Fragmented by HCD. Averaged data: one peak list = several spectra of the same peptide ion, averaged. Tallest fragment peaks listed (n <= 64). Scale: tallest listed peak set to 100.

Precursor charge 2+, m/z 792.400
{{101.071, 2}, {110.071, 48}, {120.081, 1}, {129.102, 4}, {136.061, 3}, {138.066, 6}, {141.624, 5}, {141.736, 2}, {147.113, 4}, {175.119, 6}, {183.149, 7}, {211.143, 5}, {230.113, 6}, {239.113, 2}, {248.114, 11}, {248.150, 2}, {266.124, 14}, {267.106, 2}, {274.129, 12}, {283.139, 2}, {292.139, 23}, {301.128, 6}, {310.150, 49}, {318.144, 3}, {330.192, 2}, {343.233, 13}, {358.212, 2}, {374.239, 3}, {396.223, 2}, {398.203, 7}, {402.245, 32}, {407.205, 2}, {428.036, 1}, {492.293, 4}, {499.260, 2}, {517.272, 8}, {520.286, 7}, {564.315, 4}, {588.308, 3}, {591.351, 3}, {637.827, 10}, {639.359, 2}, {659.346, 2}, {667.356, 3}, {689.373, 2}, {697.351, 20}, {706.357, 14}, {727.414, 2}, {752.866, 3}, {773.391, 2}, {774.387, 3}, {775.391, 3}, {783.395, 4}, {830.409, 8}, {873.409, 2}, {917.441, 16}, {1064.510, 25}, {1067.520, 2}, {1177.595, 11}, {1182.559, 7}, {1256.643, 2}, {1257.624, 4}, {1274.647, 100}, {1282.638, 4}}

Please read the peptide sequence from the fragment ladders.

The uncharged mass of the precursor at m/z 792.400 (2+) is 1582.785 Da.

y series from the C-terminal end, starting value H2O + H+ (19.018):
y1 175.119: +156.101 = R
y3 402.245: +227.126 = a gap that could be A + R, or L/I + N, or Q + V
y4 517.272: +115.027 = tentatively D
y5 588.308: +71.036 = A
y6 659.346: +71.038 = A
y7 773.391: +114.045 = N
y8 830.409: +57.018 = G
y9 917.441: +87.032 = S
y10 1064.510: +147.069 = F
y11 1177.595: +113.085 = L/I
y12 1274.647: +97.052 = P
From the final y ion to the whole peptide (MH+): 309.15 = a stretch that the mass alone does not identify

b ions read from the N-terminal end; the starting point is a proton (1.007):
b(n) 310.150: +309.143 = a stretch that the mass alone does not identify
b(n) 407.205: +97.055 = P
b(n) 520.286: +113.081 = L/I
b(n) 667.356: +147.070 = F
b(n) 1067.520: +400.164 = a stretch that the mass alone does not identify
b(n) 1182.559: +115.039 = tentatively D
Going from the last b ion to the whole peptide (MH+ minus water): 383.22 = a stretch that the mass alone does not identify

That gives <309.143>PLFSGNAA<115.039><227.126>R; these steps do not settle the rest. I and L are not distinguished.

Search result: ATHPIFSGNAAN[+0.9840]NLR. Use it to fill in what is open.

309.143 Da is ATH, whose residues add up to 309.144.
115.039 Da is N[+0.9840], whose residues add up to 115.027.
227.126 Da is NL, whose residues add up to 227.127.
The peptide's calculated mass is 1582.785 Da.

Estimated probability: 99%
Peak labels: y1 at 175.119 | y3 at 402.245 | y4 at 517.272 | y5 at 588.308 | y6 at 659.346 | y7 at 773.391 | y8 at 830.409 | y9 at 917.441 | y10 at 1064.510 | y11 at 1177.595 | y12 at 1274.647 | y12^2 at 637.827 | y13^2 at 706.357 | b3 at 310.150 | b4 at 407.205 | b5 at 520.286 | b6 at 667.356 | b11 at 1067.520 | b12 at 1182.559 | y4-18 at 499.260 | y12-18 at 1256.643 | y12-17 at 1257.624 | y13-18^2 at 697.351 | b3-18 at 292.139 | a5 at 492.293 | a6 at 639.359 | parent-18^2 at 783.395 | int PI-28 at 183.149 | int PI at 211.143 | int TH at 239.113 | int PIF at 358.212 | Imm-H at 110.071 | Imm-F at 120.081